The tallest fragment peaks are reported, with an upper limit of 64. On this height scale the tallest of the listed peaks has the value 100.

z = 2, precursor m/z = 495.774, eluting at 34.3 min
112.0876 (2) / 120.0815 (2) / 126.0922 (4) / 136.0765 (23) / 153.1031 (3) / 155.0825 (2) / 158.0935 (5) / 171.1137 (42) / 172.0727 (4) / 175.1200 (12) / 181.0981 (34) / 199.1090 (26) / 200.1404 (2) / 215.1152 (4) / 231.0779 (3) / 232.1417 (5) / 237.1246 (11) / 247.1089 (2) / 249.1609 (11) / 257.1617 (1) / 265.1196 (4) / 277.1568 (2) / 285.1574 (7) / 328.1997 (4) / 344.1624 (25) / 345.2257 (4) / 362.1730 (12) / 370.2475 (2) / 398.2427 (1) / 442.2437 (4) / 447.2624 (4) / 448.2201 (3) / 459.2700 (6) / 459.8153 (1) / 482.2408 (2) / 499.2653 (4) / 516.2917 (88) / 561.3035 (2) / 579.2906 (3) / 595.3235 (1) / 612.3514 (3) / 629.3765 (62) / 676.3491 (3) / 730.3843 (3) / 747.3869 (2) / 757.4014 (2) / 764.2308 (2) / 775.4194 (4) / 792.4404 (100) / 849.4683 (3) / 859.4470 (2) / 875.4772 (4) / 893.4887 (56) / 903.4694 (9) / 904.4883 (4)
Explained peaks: y1 +R at 175.1200, y2 +G at 232.1417, y3 +I at 345.2257, y4 +N at 459.2700, y5 +G at 516.2917, y6 +I at 629.3765, y7 +Y at 792.4404, y8 +T at 893.4887, b2 +PT at 199.1090, b3 +Y at 362.1730, y1-NH3 at 158.0935, y2-NH3 at 215.1152, y3-NH3 at 328.1997, y4-NH3 at 442.2437, y5-NH3 at 499.2653, y6-NH3 at 612.3514, y7-NH3 at 775.4194, y8-H2O at 875.4772, b2-H2O at 181.0981, b3-H2O at 344.1624, a2 at 171.1137, int(GN) at 172.0727, int(TY-CO) at 237.1246, int(TY-H2O) at 247.1089, int(YI-CO) at 249.1609, int(TY) at 265.1196, int(YI) at 277.1568, int(IGN) at 285.1574, int(IGNI) at 398.2427, int(YIGN) at 448.2201, imm R-NH3 at 112.0876, imm Y at 136.0765
Proposed sequence: PTYIGNIGR (confidence 99%)
PTMs: none
Molecular formula: C44H71N13O13
Calculated mass: 989.5294 Da
Backbone bonds with an ion: 8 of 8
Protein: Histone-lysine N-methyltransferase SETMAR (SETMAR, Q53H47)
Location: 212-220
Observed mass: 989.533 Da
Residues the ladder does not order: none

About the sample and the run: Organism: Homo sapiens. For these spectra the fragmentation method was HCD.